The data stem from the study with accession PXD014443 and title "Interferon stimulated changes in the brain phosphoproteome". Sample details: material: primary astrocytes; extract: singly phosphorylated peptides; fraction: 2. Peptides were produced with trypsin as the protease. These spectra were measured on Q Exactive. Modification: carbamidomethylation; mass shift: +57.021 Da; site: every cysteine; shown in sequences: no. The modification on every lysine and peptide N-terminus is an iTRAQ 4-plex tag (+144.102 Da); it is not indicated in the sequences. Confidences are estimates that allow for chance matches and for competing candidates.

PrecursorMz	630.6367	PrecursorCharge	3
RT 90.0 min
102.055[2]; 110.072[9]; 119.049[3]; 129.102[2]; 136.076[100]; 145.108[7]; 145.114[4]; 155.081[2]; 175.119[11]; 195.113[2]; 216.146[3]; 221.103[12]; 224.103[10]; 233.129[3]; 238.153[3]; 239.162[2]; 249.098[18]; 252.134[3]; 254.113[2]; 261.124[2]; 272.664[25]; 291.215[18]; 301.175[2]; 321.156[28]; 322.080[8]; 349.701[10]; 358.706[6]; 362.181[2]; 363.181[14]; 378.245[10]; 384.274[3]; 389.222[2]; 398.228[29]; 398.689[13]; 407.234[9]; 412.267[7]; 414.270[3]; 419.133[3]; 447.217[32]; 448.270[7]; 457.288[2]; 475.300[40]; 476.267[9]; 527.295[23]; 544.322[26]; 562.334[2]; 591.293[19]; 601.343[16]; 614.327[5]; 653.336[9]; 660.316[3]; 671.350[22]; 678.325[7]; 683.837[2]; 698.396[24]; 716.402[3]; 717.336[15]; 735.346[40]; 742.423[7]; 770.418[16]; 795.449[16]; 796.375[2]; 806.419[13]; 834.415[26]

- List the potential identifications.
  AM[+15.9949]LDSGVYPPGS[+79.9663]PSK
Confidence: firm

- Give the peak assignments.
  291.215 = y1, 378.245 = y2, 475.300 = y3, 238.153 = y3(2+), 796.375 = y6, 398.689 = y6(2+), 447.217 = y7(2+), 216.146 = b1, 363.181 = b2, 476.267 = b3, 591.293 = b4, 678.325 = b5, 735.346 = b6, 834.415 = b7, 457.288 = y3-18, 544.322 = y4-98, 272.664 = y4-98(2+), 601.343 = y5-98, 301.175 = y5-98(2+), 698.396 = y6-98, 349.701 = y6-98(2+), 795.449 = y7-98, 398.228 = y7-98(2+), 412.267 = b3-64, 527.295 = b4-64, 614.327 = b5-64, 660.316 = b5-18, 671.350 = b6-64, 717.336 = b6-18, 770.418 = b7-64, 448.270 = a3, 806.419 = a7, 155.081 = int PG, 195.113 = int PP, 252.134 = int PPG, 261.124 = int M[+15.9949]L, 322.080 = int PGS[+79.9663], 419.133 = int PPGS[+79.9663], 136.076 = Imm-Y, 145.108 = whole tag

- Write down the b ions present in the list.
  b1, b2, b3, b4, b5, b6 and b7.

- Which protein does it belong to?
  SNARE-associated protein Snapin (Snapin, Q9Z266), residues 122 to 136.

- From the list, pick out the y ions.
  y1, y2, y3, y6 and y7.

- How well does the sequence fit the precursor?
  The m/z should be 630.6368 in theory, so the error is -0.1 ppm.